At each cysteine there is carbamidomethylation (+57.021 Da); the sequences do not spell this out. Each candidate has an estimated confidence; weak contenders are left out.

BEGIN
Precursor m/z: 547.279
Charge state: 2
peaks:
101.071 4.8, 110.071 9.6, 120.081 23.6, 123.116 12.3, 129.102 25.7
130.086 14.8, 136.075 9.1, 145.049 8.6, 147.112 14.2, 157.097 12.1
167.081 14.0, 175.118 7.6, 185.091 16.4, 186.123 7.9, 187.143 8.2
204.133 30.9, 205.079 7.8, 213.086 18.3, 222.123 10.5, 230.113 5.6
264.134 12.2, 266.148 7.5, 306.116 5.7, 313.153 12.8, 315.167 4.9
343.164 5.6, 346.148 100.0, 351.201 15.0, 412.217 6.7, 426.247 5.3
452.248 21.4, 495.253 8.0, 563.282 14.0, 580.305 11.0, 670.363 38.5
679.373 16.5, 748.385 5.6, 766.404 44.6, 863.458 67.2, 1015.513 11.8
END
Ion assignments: y1 at 147.112; y2 at 204.133; y3 at 351.201; y4 at 452.248; y5 at 580.305; y6 at 679.373; y7 at 766.404; y8 at 863.458; y1-H2O at 129.102; y1-NH3 at 130.086; y2-H2O at 186.123; y5-NH3 at 563.282; b2-H2O at 213.086; int PS-CO at 157.097; int PS-H2O at 167.081; int PS at 185.091; int QT at 230.113; int SVQ at 315.167; int PSVQ at 412.217; imm. Q at 101.071; imm. F at 120.081
Candidate sequences:
1. [+42.0106]-STPSVQTFGK - firm
Mods: acetylation on the N-terminus | Formula: C48H76N12O17 | Backbone bonds with an ion: 8 of 9 | Measured neutral mass: 1092.543 Da

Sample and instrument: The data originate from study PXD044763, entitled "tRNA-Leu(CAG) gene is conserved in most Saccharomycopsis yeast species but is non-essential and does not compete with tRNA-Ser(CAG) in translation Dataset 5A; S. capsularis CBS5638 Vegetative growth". The sample comes from Saccharomycopsis capsularis. Sample details: strain: CBS5638; material: cells; time: 3 days (vegetative growth); medium: YPD agar. Protease for the digest: trypsin. Data acquired on Q Exactive. Note that fragments of known charge are reported as if singly charged.